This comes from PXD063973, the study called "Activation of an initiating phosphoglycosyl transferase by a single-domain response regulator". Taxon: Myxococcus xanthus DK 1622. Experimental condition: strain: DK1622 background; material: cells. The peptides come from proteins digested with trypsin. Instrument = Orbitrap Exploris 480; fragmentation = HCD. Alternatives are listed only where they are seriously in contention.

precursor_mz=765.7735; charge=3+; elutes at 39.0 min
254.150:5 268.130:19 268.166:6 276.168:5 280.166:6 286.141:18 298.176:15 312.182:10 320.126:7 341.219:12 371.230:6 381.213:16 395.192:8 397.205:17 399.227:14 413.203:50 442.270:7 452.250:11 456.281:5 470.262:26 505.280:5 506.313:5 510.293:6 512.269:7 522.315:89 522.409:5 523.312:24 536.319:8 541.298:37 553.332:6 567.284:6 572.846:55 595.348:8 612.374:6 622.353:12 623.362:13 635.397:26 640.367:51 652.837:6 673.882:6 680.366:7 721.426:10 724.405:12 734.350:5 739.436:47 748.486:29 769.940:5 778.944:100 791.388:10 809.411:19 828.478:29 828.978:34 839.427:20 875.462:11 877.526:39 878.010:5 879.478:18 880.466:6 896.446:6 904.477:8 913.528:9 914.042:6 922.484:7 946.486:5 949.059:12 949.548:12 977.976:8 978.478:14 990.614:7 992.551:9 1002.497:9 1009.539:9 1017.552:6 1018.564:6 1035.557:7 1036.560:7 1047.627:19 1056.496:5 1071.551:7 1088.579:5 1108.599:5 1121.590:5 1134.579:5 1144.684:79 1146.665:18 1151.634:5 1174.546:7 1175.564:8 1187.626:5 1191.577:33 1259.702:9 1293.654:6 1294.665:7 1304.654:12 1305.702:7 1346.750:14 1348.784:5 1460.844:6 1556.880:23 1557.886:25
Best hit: SPTLAAVVPLSDPGLELLPIHR 99%
Formula: C105H175N27O30 | Intensity explained: 68% | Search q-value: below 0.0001 | From protein: DUF1015 domain-containing protein (MXAN_4133, Q1D4W5) | Position in protein: 194-215 | Precursor neutral mass: 2294.299 Da | Order not fixed by the main ion series: S1-T3, P9-L10, P19-I20, H21-R22
Interpreted peaks:
778.944 → y14++
522.315 → y4
1144.684 → y10
572.846 → y10++
640.367 → b7
413.203 → internal PLSD
739.436 → b8
877.526 → y7
541.298 → b6
828.978 → y15++ isotope
748.486 → y6
828.478 → y15++
635.397 → y5
470.262 → b5
1557.886 → y14 isotope
1556.880 → y14
268.130 → b3-H2O
1047.627 → y9
286.141 → b3
397.205 → internal PGLE
381.213 → b4-H2O
298.176 → internal PLS
1346.750 → y12
399.227 → b4
341.219 → internal AAVV
949.059 → y18++
622.353 → b7-H2O
452.250 → b5-H2O
721.426 → b8-H2O
312.182 → y2
913.528 → y17++
1259.702 → y11
990.614 → y8
442.270 → a5
1305.702 → b14
268.166 → internal PGL
371.230 → a4
673.882 → y12++
612.374 → a7
510.293 → internal PGLEL
280.166 → internal PLS-H2O
553.332 → internal PTLAAV
769.940 → y14-H2O++
1151.634 → b12
878.010 → y16++
505.280 → y4-NH3
Probable co-eluting peptide: AILAHPEFIEGDYDTSFLTR [z=3] - y2 276.168, y4 536.319, y7 839.427, b8 879.478, b9 992.551, y8 1002.497, y10 1174.546, b12 1293.654